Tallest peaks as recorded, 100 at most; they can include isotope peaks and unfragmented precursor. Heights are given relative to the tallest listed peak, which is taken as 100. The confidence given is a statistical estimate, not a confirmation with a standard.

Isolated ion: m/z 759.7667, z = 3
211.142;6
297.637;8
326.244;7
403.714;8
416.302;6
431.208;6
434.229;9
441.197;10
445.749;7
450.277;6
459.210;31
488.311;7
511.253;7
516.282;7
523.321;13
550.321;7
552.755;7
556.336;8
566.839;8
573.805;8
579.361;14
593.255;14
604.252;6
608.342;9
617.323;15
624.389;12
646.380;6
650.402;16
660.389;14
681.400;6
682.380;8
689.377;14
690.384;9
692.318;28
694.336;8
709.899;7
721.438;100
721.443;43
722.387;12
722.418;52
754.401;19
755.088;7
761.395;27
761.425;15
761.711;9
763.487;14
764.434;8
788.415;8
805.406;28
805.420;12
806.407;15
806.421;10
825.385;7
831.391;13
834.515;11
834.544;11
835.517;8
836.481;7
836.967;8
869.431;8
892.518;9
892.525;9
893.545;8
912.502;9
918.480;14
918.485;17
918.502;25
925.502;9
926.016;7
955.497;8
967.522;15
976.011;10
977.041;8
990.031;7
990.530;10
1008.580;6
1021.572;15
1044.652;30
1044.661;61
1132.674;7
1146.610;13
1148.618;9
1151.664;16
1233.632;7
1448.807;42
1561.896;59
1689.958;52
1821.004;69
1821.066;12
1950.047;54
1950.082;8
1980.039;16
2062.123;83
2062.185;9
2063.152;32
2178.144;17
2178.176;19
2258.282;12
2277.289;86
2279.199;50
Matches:
- DKGYEVLLLDSPIIPHVIQK [strong]
Modifications: none | Error: +0.1 ppm | Organism: Chryseobacterium nematophagum | Observed mass: 2276.278 Da | Residues whose order the peaks leave open: D1-E5, P12-I13, H16-K20
Fragment matches: 721.438 y6, 2277.289 prec, 1044.652 y9, 805.406 b7, 692.318 b6, 918.485 b8, 806.407 b7+i, 617.323 b11^2, 593.255 b5, 1146.610 b10, 722.387 b13^2, 624.389 y5, 834.515 y7, 835.517 y7+i, 573.805 b10^2, 1233.632 b11, 516.282 b9^2, 1008.580 y18-H2O^2

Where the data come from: The sample was sourced from Chryseobacterium nematophagum. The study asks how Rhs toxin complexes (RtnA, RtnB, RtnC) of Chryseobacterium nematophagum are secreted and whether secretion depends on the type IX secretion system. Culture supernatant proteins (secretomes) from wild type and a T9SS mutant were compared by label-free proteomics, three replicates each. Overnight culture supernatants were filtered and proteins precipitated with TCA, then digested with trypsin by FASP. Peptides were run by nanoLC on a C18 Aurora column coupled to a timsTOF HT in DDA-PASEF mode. Recorded for this sample: material: culture supernatant (secreted proteins); genotype: wild type; time: overnight culture; extract: TCA precipitation. The protease here was trypsin. The instrument used was timsTOF HT.